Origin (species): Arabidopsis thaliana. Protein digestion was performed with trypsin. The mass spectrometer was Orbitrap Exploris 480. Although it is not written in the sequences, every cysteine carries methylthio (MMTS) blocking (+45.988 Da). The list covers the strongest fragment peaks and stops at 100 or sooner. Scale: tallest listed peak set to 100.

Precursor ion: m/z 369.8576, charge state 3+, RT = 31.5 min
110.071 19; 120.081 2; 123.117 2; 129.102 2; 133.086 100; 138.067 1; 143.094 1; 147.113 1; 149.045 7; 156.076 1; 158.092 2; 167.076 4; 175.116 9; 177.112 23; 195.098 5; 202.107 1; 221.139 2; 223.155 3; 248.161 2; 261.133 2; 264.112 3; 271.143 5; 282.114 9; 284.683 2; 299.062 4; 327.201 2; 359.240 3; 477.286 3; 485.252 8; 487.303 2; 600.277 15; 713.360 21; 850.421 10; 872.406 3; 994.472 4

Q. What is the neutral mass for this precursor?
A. The neutral mass is 1106.551 Da, from (m/z − 1.00728) × 3.

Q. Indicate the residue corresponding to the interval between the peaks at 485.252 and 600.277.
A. The step is 115.025; aspartate (D) has residue mass 115.027 and matches it.

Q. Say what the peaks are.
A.
  713.360 y5
  110.071 imm H
  600.277 y4
  850.421 y6
  175.116 y1
  485.252 y3
  994.472 y8
  120.081 imm F
  158.092 y1-NH3

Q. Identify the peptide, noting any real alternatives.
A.
* ISGHLDFYR 99%

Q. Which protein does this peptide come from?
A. Threonine--tRNA ligase, chloroplastic/mitochondrial 2 (EMB2761, F4IFC5), residues 318 to 326 (shared; other genes: 4).